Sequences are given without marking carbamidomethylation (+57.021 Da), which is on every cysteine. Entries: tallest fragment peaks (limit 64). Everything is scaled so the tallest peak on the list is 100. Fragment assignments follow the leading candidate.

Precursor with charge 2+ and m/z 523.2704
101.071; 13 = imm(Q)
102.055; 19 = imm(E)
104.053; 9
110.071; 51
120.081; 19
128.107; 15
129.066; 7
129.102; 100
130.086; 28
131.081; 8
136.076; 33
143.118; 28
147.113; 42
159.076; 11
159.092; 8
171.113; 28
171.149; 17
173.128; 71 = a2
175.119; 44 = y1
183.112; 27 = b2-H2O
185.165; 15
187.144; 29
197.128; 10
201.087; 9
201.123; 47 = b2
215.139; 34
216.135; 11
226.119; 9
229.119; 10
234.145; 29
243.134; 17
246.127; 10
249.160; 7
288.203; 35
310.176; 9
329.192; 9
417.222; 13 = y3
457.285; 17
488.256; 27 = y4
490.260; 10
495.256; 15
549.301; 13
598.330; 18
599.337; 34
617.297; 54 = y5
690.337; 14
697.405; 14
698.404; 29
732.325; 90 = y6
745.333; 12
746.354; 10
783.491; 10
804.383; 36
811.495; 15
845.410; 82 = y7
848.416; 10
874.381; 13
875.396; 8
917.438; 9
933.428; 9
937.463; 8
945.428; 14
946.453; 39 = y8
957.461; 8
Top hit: VTLDEANQR, 90%
PTMs: none | Monoisotopic mass: 1044.5200 Da | Matched intensity: 35% | Cleavages seen: 7 of 8 | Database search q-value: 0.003 | Observed mass: 1044.526 Da | Stretches of unproven order: N7-Q8

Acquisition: Sample species: Dreissena rostriformis bugensis. Experimental condition: material: digestive gland. Protein digestion was performed with trypsin. Instrument used: Q Exactive HF-X.